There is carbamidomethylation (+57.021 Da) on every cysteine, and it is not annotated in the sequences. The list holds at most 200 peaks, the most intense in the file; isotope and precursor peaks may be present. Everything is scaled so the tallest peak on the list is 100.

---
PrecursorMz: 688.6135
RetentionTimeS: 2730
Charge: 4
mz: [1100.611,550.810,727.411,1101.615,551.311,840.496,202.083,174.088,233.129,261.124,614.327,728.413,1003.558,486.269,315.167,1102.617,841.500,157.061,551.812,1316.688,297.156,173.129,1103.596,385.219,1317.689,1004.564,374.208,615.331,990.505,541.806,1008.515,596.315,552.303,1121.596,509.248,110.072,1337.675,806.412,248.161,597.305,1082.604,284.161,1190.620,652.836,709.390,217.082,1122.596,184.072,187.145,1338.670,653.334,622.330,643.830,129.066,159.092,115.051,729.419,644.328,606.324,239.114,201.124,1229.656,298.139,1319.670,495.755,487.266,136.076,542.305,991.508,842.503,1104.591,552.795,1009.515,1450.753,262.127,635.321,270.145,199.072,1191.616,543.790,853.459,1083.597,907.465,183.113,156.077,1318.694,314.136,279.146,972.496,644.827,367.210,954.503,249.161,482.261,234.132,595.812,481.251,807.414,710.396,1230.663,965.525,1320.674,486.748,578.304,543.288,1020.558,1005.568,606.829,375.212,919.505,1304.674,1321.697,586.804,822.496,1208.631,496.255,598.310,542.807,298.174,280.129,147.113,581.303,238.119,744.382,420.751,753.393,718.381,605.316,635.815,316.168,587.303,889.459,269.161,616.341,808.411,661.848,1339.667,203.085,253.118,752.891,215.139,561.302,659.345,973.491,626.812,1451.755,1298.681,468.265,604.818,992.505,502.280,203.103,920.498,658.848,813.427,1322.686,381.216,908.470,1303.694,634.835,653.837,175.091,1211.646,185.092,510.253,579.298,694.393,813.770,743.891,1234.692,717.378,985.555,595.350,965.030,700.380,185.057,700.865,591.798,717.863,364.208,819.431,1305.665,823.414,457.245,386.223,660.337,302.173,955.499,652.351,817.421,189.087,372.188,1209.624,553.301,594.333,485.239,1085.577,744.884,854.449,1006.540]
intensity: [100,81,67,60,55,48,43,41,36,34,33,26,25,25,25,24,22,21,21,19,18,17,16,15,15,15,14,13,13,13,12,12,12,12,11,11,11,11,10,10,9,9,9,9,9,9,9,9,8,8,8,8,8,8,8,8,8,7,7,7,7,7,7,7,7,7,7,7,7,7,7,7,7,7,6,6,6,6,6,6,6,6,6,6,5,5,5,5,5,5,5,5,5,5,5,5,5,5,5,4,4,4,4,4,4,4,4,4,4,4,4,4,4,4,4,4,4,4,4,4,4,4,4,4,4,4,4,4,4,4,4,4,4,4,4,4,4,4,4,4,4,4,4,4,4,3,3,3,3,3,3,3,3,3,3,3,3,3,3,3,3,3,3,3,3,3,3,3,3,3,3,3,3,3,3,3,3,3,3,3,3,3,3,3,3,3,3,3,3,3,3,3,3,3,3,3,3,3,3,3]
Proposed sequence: NSLGNSLHPTVTTISEPYIIQTHTK (secure)
Formula: C121H195N33O40
Explained intensity: 69%
Backbone bonds with an ion: 15 of 24
Organism: Homo sapiens
Observed mass: 2750.425 Da
Order taken from the database: N1-S2, N5-H8, P9-I14
Explained peaks: [(110.072, "immonium H"), (136.076, "immonium Y"), (147.113, "y1"), (173.129, "int SL-CO"), (174.088, "a2"), (175.091, "a2 isotope"), (183.113, "int SL-H2O"), (184.072, "b2-H2O"), (185.057, "b2-NH3"), (185.092, "int TT-H2O"), (187.145, "int TI-CO"), (189.087, "int SE-CO"), (199.072, "int SE-H2O"), (201.124, "int SL"), (202.083, "b2"), (203.085, "b2 isotope"), (203.103, "int TT"), (215.139, "int TI"), (217.082, "int SE"), (233.129, "int PY-CO"), (234.132, "int PY-CO isotope"), (239.114, "int TH"), (248.161, "y2"), (261.124, "int PY"), (262.127, "int PY isotope"), (284.161, "int TVT-H2O"), (297.156, "b3-H2O"), (298.139, "b3-NH3"), (298.174, "int PTV"), (302.173, "int TVT"), (314.136, "int SEP"), (315.167, "b3"), (316.168, "b3 isotope"), (364.208, "y6 2+"), (367.210, "y3-H2O"), (372.188, "b4"), (374.208, "int PYI"), (375.212, "int PYI isotope"), (385.219, "y3"), (386.223, "y3 isotope"), (420.751, "y7 2+"), (486.269, "y4"), (502.280, "y8 2+"), (541.806, "y9-H2O 2+"), (542.305, "y9-H2O 2+ isotope"), (542.807, "y9-H2O 2+ 2nd isotope"), (550.810, "y9 2+"), (551.311, "y9 2+ isotope"), (551.812, "y9 2+ 2nd isotope"), (596.315, "y5-H2O"), (597.305, "y5-NH3"), (598.310, "y5-NH3 isotope"), (606.324, "y10-H2O 2+"), (606.829, "y10-H2O 2+ isotope"), (614.327, "y5"), (615.331, "y5 isotope"), (652.836, "b13-H2O 2+"), (653.334, "b13-H2O 2+ isotope"), (653.837, "b13-H2O 2+ 2nd isotope"), (658.848, "y11 2+"), (659.345, "y11 2+ isotope"), (718.381, "b14 2+"), (727.411, "y6"), (728.413, "y6 isotope"), (729.419, "y6 2nd isotope"), (752.891, "b15-H2O 2+"), (753.393, "b15-H2O 2+ isotope"), (817.421, "b16-H2O 2+"), (823.414, "b8"), (840.496, "y7"), (841.500, "y7 isotope"), (842.503, "y7 2nd isotope"), (965.030, "y17 2+"), (965.525, "y17 2+ isotope"), (985.555, "y8-H2O"), (1003.558, "y8"), (1004.564, "y8 isotope"), (1005.568, "y8 2nd isotope"), (1082.604, "y9-H2O"), (1100.611, "y9"), (1101.615, "y9 isotope"), (1102.617, "y9 2nd isotope"), (1190.620, "y21 2+"), (1211.646, "y10-H2O"), (1229.656, "y10"), (1230.663, "y10 isotope"), (1298.681, "y11-H2O"), (1316.688, "y11"), (1317.689, "y11 isotope"), (1318.694, "y11 2nd isotope")]

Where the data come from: Species of origin: Homo sapiens. Frag. method: HCD.